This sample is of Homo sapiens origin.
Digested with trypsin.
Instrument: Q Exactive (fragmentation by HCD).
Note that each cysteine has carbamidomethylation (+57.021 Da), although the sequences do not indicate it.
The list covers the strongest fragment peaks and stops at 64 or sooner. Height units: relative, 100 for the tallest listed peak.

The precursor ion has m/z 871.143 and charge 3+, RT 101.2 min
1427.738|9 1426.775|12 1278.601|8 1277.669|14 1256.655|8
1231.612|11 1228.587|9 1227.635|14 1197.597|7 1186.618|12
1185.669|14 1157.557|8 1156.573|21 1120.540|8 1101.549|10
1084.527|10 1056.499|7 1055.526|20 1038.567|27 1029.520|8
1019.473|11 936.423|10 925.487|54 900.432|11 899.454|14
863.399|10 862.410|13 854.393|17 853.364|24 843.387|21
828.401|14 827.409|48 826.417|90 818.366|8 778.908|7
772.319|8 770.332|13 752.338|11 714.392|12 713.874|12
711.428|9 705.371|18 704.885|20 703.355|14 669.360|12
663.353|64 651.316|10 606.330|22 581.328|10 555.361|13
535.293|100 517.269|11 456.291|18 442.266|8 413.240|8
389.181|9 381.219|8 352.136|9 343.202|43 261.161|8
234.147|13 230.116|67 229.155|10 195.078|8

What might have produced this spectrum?
#1 TQILVGVNKDEGTAFLVYGAPGFSK, 99%

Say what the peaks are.
230.116 b2, 234.147 y2, 261.161 internal-FL, 343.202 b3, 381.219 y3, 456.291 b4, 535.293 y5, 555.361 b5, 606.330 y6, 663.353 y7, 669.360 b13-H2O++, 704.885 b14-H2O++, 705.371 b14-NH3++, 713.874 b14++, 778.908 b15-NH3++, 826.417 y8, 925.487 y9, 1038.567 y10, 1256.655 y12, 1426.775 b14